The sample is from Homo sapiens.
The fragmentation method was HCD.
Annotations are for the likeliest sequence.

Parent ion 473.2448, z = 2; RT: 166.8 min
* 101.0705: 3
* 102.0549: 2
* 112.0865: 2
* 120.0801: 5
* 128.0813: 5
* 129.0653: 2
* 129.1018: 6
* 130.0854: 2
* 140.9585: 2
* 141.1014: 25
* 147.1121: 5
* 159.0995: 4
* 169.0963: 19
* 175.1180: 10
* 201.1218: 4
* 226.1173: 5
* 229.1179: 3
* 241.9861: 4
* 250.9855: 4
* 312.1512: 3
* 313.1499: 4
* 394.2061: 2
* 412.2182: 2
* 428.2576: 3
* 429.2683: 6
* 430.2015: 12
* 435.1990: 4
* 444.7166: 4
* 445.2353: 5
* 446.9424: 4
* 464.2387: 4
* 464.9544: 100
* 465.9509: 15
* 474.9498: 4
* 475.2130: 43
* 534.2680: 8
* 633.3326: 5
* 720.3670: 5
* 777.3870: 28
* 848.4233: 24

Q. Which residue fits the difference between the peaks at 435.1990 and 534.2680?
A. Gap of 99.0690 observed, consistent with residue mass 99.0684 for valine (V).

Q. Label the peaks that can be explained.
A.
175.1180: y1 +R
435.1990: y3 +ME
534.2680: y4 +V
633.3326: y5 +V
720.3670: y6 +S
777.3870: y7 +G
848.4233: y8 +A
169.0963: b2 +PA
226.1173: b3 +G
313.1499: b4 +S
412.2182: b5 +V
394.2061: b5-H2O
141.1014: a2
464.2387: p-H2O++
102.0549: Imm-E
112.0865: Imm-R-NH3

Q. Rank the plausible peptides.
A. PAGSVVMER, probability 99%

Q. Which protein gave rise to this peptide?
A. Pyridoxal kinase (PDXK, O00764), residues 210 to 218.